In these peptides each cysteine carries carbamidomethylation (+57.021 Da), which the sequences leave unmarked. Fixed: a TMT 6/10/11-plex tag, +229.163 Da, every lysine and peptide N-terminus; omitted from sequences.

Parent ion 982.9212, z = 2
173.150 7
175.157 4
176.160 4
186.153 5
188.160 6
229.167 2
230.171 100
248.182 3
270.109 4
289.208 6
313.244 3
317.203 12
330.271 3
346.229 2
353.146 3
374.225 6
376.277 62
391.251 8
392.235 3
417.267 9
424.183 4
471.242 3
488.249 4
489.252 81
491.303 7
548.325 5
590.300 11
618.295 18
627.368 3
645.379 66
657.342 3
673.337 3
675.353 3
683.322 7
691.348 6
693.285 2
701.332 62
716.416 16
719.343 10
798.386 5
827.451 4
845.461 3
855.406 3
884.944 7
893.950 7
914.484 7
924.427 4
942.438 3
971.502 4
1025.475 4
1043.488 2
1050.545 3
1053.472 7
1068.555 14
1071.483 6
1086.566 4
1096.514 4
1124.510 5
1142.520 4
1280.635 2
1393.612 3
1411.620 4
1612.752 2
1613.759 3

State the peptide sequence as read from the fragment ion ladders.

A precursor at m/z 982.9212 with charge 2+ means a neutral mass of 1963.828 Da.

y series | from C-terminus | start H2O + H+ (19.018):
y1 376.277: +357.259 = K(+229.16)
y2 491.303: +115.026 = D
y3 548.325: +57.022 = G
y4 645.379: +97.054 = P
y5 716.416: +71.037 = A
y6 845.461: +129.045 = E
Step from the last y ion to MH+: 1119.37 = residues not identified by this step

The b ions, taken from the N-terminus, build up from a proton (1.007):
b1 317.203: +316.196 = S with the terminal +229.16
b2 374.225: +57.022 = G
b3 489.252: +115.027 = D
b4 618.295: +129.043 = E

From b 618.295, y 845.461 and the neutral mass: 502.09 = residues not identified by this step

Sequence with mass gaps: SGDE{502.09}EAPGDK.

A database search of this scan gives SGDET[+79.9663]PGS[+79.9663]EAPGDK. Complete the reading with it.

Gap 502.09 -> T[+79.9663]PGS[+79.9663] (502.087)
Its calculated mass is 1963.822 Da, and the precursor gives 1963.828.

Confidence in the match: 0.99
Ion assignments: tag ion (230.171); PGD internal (270.109); a1 (289.208); b1 (317.203); a2 (346.229); b2 (374.225); y1 (376.277); b3-H2O (471.242); b3 (489.252); y2 (491.303); y3 (548.325); a4 (590.300); b4 (618.295); y4-H2O (627.368); y4 (645.379); b5-H3PO4 (701.332); y5 (716.416); b6-H3PO4 (798.386); y6-H2O (827.451); y6 (845.461); b7-H3PO4 (855.406); y7-H3PO4 (914.484); y8-H3PO4 (971.502); y9-H3PO4 (1068.555)